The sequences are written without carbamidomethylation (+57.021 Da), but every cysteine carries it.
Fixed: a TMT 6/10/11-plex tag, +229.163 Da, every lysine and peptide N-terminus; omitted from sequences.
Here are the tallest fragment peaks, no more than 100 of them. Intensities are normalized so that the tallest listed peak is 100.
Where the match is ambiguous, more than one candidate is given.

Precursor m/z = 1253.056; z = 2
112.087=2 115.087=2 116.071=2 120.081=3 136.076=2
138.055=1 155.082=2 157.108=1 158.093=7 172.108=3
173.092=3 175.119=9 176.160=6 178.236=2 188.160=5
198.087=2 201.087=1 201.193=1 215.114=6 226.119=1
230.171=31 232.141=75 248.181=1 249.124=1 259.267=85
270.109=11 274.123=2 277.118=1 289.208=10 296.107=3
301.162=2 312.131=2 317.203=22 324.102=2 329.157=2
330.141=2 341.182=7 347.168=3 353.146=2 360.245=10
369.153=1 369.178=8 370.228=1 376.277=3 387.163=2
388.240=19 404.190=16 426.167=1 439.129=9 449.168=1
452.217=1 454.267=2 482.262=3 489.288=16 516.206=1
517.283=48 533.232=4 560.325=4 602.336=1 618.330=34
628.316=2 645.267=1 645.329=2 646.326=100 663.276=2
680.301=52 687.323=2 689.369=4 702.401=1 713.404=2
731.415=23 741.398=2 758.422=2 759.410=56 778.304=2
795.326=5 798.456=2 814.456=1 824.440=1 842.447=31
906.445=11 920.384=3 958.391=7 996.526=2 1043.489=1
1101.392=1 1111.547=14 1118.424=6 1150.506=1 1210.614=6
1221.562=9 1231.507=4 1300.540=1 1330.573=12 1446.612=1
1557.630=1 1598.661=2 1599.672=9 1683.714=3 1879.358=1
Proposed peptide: SAEELM(+15.99)PGDVICYDFEGDGR 99%
Mods: oxidation on M6; Chemical formula: C103[13C]4H162N25[15N]O39S2; Explained intensity: 80%; Bonds covered: 17 of 19; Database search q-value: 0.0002; Protein match: Uncharacterized protein YhbB (yhbB, O31589); Protein positions: 236-255
Fragment matches: 175.119 = y1+ | 232.141 = y2+ | 347.168 = y3+ | 404.190 = y4+ | 533.232 = y5+ | 680.301 = y6+ | 795.326 = y7+ | 958.391 = y8+ | 1118.424 = y9+ | 1231.507 = y10+ | 1330.573 = y11+ | 1599.672 = y14+ | 317.203 = b1+ | 388.240 = b2+ | 517.283 = b3+ | 646.326 = b4+ | 759.410 = b5+ | 906.445 = b6+ | 157.108 = y1-H2O+ | 158.093 = y1-NH3+ | 215.114 = y2-NH3+ | 329.157 = y3-H2O+ | 330.141 = y3-NH3+ | 387.163 = y4-NH3+ | 516.206 = y5-NH3+ | 663.276 = y6-NH3+ | 778.304 = y7-NH3+ | 1101.392 = y9-NH3+ | 370.228 = b2-H2O+ | 628.316 = b4-H2O+ | 741.398 = b5-H2O+ | 842.447 = b6-CH4SO+ | 996.526 = b8-CH4SO+ | 1111.547 = b9-CH4SO+ | 1210.614 = b10-CH4SO+ | 289.208 = a1+ | 360.245 = a2+ | 489.288 = a3+ | 618.330 = a4+ | 731.415 = a5+ | 155.082 = int PG | 173.092 = int AE-CO | 201.087 = int AE | 249.124 = int FE-CO | 270.109 = int PGD | 274.123 = int IC | 277.118 = int FE | 296.107 = int CY-CO | 324.102 = int CY | 369.178 = int PGDV | 426.167 = int YDF | 439.129 = int CYD | 449.168 = int DFEG | 482.262 = int PGDVI | 112.087 = immonium R-NH3 | 120.081 = immonium F | 136.076 = immonium Y | 230.171 = cleaved tag

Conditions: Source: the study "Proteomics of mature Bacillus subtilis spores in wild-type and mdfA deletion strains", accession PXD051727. Organism of origin: Bacillus subtilis PY79. Conditions of this sample: strain: PY79; material: mature spores; extract: high pH reversed-phase peptide fraction; fraction: 1. Cleavage enzyme: trypsin. Source instrument: Orbitrap Fusion.